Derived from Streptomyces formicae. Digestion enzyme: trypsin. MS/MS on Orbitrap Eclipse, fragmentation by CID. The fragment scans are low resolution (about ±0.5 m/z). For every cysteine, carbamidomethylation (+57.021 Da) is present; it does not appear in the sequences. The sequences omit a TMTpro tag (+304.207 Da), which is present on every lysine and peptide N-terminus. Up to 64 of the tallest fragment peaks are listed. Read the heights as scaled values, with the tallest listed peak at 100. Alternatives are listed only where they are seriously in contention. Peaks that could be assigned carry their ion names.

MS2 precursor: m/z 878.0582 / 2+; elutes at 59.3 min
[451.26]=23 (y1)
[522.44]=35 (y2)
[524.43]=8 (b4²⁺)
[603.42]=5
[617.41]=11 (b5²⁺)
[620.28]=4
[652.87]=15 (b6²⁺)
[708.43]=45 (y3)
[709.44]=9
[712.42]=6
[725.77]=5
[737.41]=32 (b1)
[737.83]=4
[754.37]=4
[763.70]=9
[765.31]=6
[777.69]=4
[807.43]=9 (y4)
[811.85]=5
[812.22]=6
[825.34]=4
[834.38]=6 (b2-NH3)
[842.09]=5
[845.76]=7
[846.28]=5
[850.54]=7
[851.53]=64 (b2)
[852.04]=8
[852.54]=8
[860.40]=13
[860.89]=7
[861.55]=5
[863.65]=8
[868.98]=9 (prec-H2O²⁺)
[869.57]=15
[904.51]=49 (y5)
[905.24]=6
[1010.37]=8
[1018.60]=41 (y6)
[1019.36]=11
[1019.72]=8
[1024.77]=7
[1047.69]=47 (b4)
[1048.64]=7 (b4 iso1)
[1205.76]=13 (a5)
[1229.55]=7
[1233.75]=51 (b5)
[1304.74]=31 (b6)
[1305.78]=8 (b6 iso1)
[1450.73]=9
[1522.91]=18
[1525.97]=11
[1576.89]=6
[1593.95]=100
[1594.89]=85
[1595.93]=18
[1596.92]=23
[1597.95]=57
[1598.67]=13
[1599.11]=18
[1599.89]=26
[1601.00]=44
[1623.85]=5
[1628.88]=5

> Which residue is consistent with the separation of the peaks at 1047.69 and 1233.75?
The distance between the peaks is 186.06, which fits the residue mass of tryptophan (W), 186.08.

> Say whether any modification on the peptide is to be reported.
No, there is none to report.

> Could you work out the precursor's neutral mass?
A neutral mass of 1754.102 Da follows from (m/z − 1.00728) × 2.

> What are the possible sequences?
KNPVWAK (very strong)

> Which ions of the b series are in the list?
b1, b2, b4, b5 and b6.